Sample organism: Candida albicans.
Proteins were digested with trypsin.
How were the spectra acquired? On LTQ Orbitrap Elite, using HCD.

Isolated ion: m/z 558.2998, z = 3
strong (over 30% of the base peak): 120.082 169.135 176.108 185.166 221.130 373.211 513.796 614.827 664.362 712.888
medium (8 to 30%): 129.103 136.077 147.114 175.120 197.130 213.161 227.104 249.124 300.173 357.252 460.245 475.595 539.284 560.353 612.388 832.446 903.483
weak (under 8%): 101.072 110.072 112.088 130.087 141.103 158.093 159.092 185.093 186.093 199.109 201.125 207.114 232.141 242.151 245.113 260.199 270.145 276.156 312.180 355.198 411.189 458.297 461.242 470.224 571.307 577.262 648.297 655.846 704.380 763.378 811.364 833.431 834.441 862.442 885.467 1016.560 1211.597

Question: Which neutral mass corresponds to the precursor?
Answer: (m/z − 1.00728) × 3 = 1671.878 Da.

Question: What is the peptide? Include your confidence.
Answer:
1) FTPVSDSNGRPLVQR: very high

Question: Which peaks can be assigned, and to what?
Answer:
| m/z | ion |
|---|---|
| 175.120 | y1 |
| 612.388 | y5 |
| 513.796 | y9++ |
| 571.307 | y10++ |
| 614.827 | y11++ |
| 664.362 | y12++ |
| 712.888 | y13++ |
| 475.595 | y13+++ |
| 249.124 | b2 |
| 158.093 | y1-NH3 |
| 655.846 | y12-NH3++ |
| 704.380 | y13-NH3++ |
| 221.130 | a2 |
| 169.135 | PV-CO internal |
| 197.130 | PV internal |
| 199.109 | TP internal |
| 101.072 | imm(Q) |
| 112.088 | imm(R-NH3) |
| 120.082 | imm(F) |
Looks chimeric with: VLAGTTDTPLK/2 at m/z 558.32, with y1 147.114, b2 213.161, y2 260.199, y3 357.252, y4 458.297, y8 832.446, y9 903.483